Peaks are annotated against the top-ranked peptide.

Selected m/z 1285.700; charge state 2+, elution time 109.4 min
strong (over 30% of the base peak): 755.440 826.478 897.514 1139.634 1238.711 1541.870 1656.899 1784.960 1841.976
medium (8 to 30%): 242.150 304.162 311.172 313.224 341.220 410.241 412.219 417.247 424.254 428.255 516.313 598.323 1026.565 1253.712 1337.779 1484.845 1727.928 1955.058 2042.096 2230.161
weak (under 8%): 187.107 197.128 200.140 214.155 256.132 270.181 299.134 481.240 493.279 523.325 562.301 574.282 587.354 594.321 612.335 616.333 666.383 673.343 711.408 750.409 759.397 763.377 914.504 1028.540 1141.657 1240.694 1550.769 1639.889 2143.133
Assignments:
y(2)	304.162
y(3)	417.247
y(4)	516.313
y(5)	587.354
y(7)	755.440
y(8)	826.478
y(9)	897.514
y(10)	1026.565
y(11)	1139.634
y(12)	1238.711
y(13)	1337.779
y(14)	1484.845
y(15)	1541.870
y(16)	1656.899
y(17)	1727.928
y(18)	1784.960
y(19)	1841.976
y(20)	1955.058
y(21)	2042.096
y(22)	2143.133
y(23)	2230.161
b(3)	242.150
b(4)	341.220
b(5)	428.255
b(7)	616.333
b(11)	914.504
y(16)-NH3	1639.889
b(5)-H2O	410.241
b(7)-H2O	598.323
b(8)-H2O	711.408
a(3)	214.155
a(4)	313.224
int(VS)	187.107
int(GIV)	270.181
int(AAPA)	311.172
ID: AGIVSTSLGGAN[Deamidated]GFVVLEAAPAAVLER [0.98]
Explained intensity: 88%
Backbone bonds with an ion: 22 of 26
Protein match: Polyketide synthase type I (MXAN_4301, Q1D4E7)
Protein positions: 433-459
Species: Myxococcus xanthus
Order not fixed by the main ion series: A1-I3, P21-A22, E26-R27

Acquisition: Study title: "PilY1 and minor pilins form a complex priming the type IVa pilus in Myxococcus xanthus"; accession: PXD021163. Species sampled: Myxococcus xanthus DK 1622. The enzyme used for digestion was trypsin. Spectra from Q Exactive.